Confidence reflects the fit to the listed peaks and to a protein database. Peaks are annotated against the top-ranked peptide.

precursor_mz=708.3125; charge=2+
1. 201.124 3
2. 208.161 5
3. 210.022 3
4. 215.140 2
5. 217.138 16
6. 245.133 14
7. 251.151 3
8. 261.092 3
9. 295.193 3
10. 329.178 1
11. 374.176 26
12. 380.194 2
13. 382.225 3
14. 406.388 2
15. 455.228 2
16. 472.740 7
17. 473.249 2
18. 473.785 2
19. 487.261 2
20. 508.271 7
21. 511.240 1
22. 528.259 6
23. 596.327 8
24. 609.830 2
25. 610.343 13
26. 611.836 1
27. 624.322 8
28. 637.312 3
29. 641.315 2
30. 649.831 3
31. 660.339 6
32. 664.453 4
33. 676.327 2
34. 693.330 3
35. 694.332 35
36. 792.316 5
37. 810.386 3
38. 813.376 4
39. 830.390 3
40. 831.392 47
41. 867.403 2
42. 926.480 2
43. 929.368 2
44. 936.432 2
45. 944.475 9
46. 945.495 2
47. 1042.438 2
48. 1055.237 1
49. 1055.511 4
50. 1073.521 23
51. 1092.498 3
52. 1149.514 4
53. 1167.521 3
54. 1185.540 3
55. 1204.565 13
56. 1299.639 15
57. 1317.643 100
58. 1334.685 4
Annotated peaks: y2 208.16, y3 295.19, y4 382.23, y8 792.32, y9 929.37, b2 245.13, b3 374.18, b4 487.26, b5 624.32, b7 810.39, b8 867.40, y6-H3PO4 508.27, y7-H3PO4 637.31, y8-H3PO4 694.33, y9-H3PO4 831.39, y10-H3PO4 944.48, y10-H3PO4^2+ 472.74, y11-H3PO4 1073.52, y12-H3PO4 1204.57, b9-H3PO4 936.43, b12-H3PO4 1167.52, a2 217.14, a5 596.33, int(LH) 251.15, int(ME) 261.09, int(ELH) 380.19, int(MELH) 511.24, y10-H3PO4^2+ M+1 473.25
Potential peptides: {"LMELHGEGS(ph)SSGK(+4)": "95%"}
Monoisotopic mass: 1414.6102 Da
Precursor mass error: +0.2 ppm
Share of listed intensity explained: 56%
Cleavages seen: 9 of 12
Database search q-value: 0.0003
Species: Homo sapiens
Measured neutral mass: 1414.610 Da
Order taken from the database: L1-M2, G6-E7, G12-K13

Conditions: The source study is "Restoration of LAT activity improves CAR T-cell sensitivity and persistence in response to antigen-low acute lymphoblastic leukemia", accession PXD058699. The sample material stems from Homo sapiens. Proteins were cut into peptides with trypsin. The spectra were recorded on Q Exactive HF-X. Fragments with a clear isotope pattern were recalculated as singly charged ions.